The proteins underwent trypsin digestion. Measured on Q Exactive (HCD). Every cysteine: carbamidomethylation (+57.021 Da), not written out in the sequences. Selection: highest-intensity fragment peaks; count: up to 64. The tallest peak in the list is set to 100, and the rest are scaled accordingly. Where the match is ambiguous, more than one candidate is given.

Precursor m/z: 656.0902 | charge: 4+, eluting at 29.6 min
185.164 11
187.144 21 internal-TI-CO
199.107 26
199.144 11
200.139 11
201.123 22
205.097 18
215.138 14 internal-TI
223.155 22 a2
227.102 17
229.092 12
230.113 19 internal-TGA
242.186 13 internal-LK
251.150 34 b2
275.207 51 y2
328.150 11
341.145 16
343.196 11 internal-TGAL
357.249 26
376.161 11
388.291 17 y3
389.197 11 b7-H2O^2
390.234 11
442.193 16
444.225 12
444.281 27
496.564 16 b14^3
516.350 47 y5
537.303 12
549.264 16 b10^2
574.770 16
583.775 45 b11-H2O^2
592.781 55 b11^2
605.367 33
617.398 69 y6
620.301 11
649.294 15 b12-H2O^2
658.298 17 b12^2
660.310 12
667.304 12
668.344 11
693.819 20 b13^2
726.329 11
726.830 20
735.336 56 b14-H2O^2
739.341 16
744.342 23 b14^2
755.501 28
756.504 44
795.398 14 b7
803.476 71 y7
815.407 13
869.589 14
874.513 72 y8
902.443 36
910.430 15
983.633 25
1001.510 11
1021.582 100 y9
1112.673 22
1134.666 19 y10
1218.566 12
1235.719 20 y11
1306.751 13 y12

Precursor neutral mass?
2620.332 Da, the result of (m/z minus 1.00728) times 4.

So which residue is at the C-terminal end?
Lysine (K)

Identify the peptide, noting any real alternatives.
HLKGEETSTNSMATIFAWTGALKK (0.99)
Probable co-eluting peptide: FGGNLGTTGCVSFMFDKK (3+, m/z 655.98): b2 205.097, b4 376.161, y3 390.234, y4 537.303, y5 668.344, y6 815.407, y7 902.443, y8 1001.510, y10 1218.566